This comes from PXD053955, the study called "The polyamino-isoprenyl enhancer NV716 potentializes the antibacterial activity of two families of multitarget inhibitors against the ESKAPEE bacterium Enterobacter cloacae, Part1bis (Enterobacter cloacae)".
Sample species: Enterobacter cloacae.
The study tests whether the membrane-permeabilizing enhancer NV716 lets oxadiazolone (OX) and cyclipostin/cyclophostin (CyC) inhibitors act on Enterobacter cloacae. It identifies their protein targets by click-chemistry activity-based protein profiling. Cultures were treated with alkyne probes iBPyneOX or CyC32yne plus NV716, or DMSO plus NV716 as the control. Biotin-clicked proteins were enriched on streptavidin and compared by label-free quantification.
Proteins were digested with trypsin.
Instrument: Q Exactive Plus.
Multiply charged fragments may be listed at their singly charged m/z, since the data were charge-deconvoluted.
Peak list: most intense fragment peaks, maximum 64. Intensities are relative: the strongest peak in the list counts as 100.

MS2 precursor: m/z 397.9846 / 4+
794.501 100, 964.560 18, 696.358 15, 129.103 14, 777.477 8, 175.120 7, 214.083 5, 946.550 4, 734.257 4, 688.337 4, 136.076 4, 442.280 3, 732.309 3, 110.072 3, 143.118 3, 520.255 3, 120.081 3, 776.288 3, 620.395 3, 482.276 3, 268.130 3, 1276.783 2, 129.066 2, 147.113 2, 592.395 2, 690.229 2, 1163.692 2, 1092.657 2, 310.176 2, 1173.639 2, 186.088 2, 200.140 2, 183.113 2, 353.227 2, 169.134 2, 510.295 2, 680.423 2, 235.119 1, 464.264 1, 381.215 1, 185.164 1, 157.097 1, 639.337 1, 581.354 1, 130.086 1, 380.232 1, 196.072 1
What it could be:
#1 [Formyl]-GQVLAKPGSIKPHTK (prob. 85%)
#2 something unlisted (prob. 15%)
Chemical formula: C71H121N21O20
Intensity explained: 24%
Cleavages seen: 7 of 14
Identified fragments:
794.501 100 "?", 964.560 18 "y9+", 696.358 15 "?", 129.103 14 "y1-H2O+", 777.477 8 "?", 175.120 7 "?", 214.083 5 "b2+", 946.550 4 "y9-H2O+", 734.257 4 "?", 688.337 4 "?", 136.076 4 "?", 442.280 3 "?", 732.309 3 "?", 110.072 3 "imm. H", 143.118 3 "?", 520.255 3 "?", 120.081 3 "?", 776.288 3 "?", 620.395 3 "?", 482.276 3 "y4+", 268.130 3 "?", 1276.783 2 "y12+", 129.066 2 "?", 147.113 2 "y1+", 592.395 2 "?", 690.229 2 "?", 1163.692 2 "y11+", 1092.657 2 "y10+", 310.176 2 "?", 1173.639 2 "?", 186.088 2 "a2+", 200.140 2 "?", 183.113 2 "?", 353.227 2 "y6-H2O++", 169.134 2 "?", 510.295 2 "?", 680.423 2 "?", 235.119 1 "?", 464.264 1 "y4-H2O+", 381.215 1 "?", 185.164 1 "?", 157.097 1 "?", 639.337 1 "?", 581.354 1 "?", 130.086 1 "y1-NH3+", 380.232 1 "?", 196.072 1 "b2-H2O+"